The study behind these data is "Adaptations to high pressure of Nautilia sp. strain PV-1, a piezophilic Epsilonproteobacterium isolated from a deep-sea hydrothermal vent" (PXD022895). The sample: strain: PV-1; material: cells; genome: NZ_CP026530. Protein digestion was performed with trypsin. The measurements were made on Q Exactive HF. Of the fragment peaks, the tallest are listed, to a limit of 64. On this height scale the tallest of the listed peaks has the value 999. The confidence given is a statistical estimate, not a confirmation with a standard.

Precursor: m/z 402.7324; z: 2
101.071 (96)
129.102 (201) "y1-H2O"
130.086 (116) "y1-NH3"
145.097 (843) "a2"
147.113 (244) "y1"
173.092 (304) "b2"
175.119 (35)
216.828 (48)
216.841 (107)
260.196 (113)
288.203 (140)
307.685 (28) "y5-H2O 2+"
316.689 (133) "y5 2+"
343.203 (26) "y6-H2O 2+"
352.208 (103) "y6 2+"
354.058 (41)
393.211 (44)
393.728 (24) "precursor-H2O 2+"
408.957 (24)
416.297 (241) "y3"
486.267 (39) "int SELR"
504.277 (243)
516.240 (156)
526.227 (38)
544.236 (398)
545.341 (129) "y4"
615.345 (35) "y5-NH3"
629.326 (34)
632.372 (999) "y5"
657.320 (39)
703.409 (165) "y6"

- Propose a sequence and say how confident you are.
  TASELRK [very high, 99%]

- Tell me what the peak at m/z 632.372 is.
  m/z 632.372 is y5: the last 5 residues (SELRK), charge 1+.

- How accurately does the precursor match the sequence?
  Error in ppm: +0.2 (calculated m/z 402.7323).

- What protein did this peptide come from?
  5-methyltetrahydropteroyltriglutamate--homocysteine methyltransferase (metE, B9L8D5, Nautilia profundicola), residues 37 to 43.

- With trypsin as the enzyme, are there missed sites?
  1 in total, after R6.